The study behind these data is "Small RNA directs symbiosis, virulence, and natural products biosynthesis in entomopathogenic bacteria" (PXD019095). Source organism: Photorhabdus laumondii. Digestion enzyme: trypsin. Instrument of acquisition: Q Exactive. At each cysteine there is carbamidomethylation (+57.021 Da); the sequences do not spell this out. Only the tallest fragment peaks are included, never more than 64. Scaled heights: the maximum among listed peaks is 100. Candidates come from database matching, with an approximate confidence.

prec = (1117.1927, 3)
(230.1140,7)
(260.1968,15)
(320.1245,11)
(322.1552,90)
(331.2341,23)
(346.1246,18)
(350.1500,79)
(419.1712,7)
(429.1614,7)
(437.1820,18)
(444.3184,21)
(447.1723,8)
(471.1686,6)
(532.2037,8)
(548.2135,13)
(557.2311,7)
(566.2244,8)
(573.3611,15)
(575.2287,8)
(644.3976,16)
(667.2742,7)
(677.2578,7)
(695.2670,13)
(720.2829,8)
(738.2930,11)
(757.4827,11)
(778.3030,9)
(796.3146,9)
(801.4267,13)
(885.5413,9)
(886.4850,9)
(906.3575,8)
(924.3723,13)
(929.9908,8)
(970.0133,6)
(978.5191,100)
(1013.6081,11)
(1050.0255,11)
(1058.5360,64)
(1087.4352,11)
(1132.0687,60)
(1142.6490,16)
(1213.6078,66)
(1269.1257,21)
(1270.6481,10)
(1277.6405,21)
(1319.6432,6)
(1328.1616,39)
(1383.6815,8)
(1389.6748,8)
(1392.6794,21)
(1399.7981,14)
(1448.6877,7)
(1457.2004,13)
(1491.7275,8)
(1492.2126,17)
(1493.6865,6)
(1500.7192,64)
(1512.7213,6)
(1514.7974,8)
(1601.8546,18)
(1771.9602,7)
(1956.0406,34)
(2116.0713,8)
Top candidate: YWSEETQYFCPSGLSDEKEQQLAELALK
Chance of being right: 0.99
Mods: only the fixed ones; Elemental formula: C149H221N35O51S; Calculated mass: 3348.5496 Da; Error: +2.0 ppm; Backbone bonds with an ion: 23 of 27; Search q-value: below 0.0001; Source protein: D-alanine--D-alanine ligase (ddl, Q7N149); Residues: 216-243; Measured neutral mass: 3348.556 Da
What each peak is:
- 230.1140: TQ internal
- 260.1968: y2
- 322.1552: a2
- 331.2341: y3
- 346.1246: SEE internal
- 350.1500: b2
- 419.1712: b3-H2O
- 437.1820: b3
- 444.3184: y4
- 447.1723: SEET internal
- 471.1686: YFC internal
- 532.2037: WSEE internal
- 548.2135: b4-H2O
- 566.2244: b4
- 573.3611: y5
- 644.3976: y6
- 667.2742: a5
- 677.2578: b5-H2O
- 695.2670: b5
- 757.4827: y7
- 778.3030: b6-H2O
- 796.3146: b6
- 801.4267: y14++
- 885.5413: y8
- 886.4850: y16++
- 906.3575: b7-H2O
- 924.3723: b7
- 929.9908: y17++
- 970.0133: y18-NH3++
- 978.5191: y18++
- 1013.6081: y9
- 1050.0255: y19-NH3++
- 1058.5360: y19++
- 1087.4352: b8
- 1132.0687: y20++
- 1142.6490: y10
- 1213.6078: y21++
- 1269.1257: y22-NH3++
- 1277.6405: y22++
- 1319.6432: y23-NH3++
- 1328.1616: y23++
- 1383.6815: y24-H2O++
- 1392.6794: y24++
- 1399.7981: y12
- 1448.6877: y25-NH3++
- 1457.2004: y25++
- 1491.7275: y26-H2O++
- 1492.2126: y26-NH3++
- 1500.7192: y26++
- 1514.7974: y13
- 1601.8546: y14
- 1771.9602: y16
- 1956.0406: y18
- 2116.0713: y19